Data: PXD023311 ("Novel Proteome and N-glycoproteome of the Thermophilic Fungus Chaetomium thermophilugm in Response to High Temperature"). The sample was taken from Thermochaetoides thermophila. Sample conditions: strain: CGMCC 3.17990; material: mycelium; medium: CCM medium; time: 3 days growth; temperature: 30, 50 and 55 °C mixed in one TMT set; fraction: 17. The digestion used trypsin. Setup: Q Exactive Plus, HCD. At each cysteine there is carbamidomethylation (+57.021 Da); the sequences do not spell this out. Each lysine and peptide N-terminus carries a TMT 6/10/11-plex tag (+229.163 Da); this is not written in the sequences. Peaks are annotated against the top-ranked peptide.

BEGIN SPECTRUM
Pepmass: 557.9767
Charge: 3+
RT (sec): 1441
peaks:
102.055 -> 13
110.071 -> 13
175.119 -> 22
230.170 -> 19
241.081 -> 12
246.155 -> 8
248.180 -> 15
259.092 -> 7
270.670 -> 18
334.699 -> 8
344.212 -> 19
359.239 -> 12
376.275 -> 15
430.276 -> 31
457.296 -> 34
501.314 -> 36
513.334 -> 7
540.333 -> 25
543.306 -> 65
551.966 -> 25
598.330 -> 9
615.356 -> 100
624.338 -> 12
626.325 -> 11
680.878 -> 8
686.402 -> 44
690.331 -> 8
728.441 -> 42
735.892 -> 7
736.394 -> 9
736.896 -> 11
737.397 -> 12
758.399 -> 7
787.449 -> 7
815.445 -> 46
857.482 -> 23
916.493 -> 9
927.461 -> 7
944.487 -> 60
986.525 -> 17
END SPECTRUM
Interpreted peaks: 175.119 [y1]; 246.155 [y2]; 359.239 [y3]; 430.276 [y4]; 501.314 [y5]; 615.356 [y6]; 728.441 [y7]; 857.482 [y8]; 986.525 [y9]; 344.212 [b1]; 457.296 [b2]; 686.402 [b4]; 815.445 [b5]; 944.487 [b6]; 598.330 [y6-NH3]; 540.333 [b3-H2O]; 927.461 [b6-NH3]; 787.449 [a5]; 916.493 [a6]; 241.081 [int(EE-H2O)]; 259.092 [int(EE)]; 102.055 [Imm-E]; 230.170 [whole tag]
Peptide: NLTQEEINAALAR - high
Modifications: only the fixed ones; Monoisotopic mass: 1670.9154 Da; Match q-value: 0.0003; Organism: Chaetomium thermophilum